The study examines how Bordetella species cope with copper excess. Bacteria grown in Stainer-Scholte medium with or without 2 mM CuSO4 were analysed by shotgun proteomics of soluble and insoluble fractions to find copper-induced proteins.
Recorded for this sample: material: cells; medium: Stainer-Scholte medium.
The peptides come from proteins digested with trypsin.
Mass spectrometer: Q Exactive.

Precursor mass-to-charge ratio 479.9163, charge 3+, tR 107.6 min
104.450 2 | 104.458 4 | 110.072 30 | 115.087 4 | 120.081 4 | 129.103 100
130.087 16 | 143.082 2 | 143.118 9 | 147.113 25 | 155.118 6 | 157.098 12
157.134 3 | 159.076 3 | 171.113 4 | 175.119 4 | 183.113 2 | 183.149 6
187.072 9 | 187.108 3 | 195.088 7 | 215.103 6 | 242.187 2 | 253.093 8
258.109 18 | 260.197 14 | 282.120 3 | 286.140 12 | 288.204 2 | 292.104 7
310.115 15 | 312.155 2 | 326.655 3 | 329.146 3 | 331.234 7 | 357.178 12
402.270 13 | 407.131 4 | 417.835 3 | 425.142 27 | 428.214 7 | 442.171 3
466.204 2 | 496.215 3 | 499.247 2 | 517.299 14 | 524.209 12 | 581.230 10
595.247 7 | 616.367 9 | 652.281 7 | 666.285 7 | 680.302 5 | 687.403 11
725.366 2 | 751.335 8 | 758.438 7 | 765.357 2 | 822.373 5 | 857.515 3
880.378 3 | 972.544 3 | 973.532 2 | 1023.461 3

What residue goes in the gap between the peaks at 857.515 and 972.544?
Peak-to-peak difference 115.029; matches aspartate (D), residue mass 115.027.

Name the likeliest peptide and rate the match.
1. GVDGHDVAAVDAAIK - 99%

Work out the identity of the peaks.
147.113 is y1 | 260.197 is y2 | 331.234 is y3 | 402.270 is y4 | 517.299 is y5 | 616.367 is y6 | 687.403 is y7 | 758.438 is y8 | 857.515 is y9 | 972.544 is y10 | 157.098 is b2 | 329.146 is b4 | 466.204 is b5 | 581.230 is b6 | 680.302 is b7 | 751.335 is b8 | 822.373 is b9 | 130.087 is y1-NH3 | 242.187 is y2-H2O | 129.103 is a2 | 115.087 is internal AA-CO | 143.082 is internal AA | 143.118 is internal VA-CO | 159.076 is internal DA-CO | 171.113 is internal VA | 187.072 is internal DA | 187.108 is internal VD-CO | 195.088 is internal GH | 215.103 is internal VD | 253.093 is internal HD | 258.109 is internal DAA | 286.140 is internal DVA | 310.115 is internal DGH | 357.178 is internal DVAA | 425.142 is internal DGHD | 110.072 is imm. H

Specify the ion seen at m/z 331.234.
At m/z 331.234 the ion is y3, which denotes the last 3 residues (AIK), charge 1+.

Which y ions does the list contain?
y1, y2, y3, y4, y5, y6, y7, y8, y9 and y10.

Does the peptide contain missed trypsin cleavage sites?
No missed sites.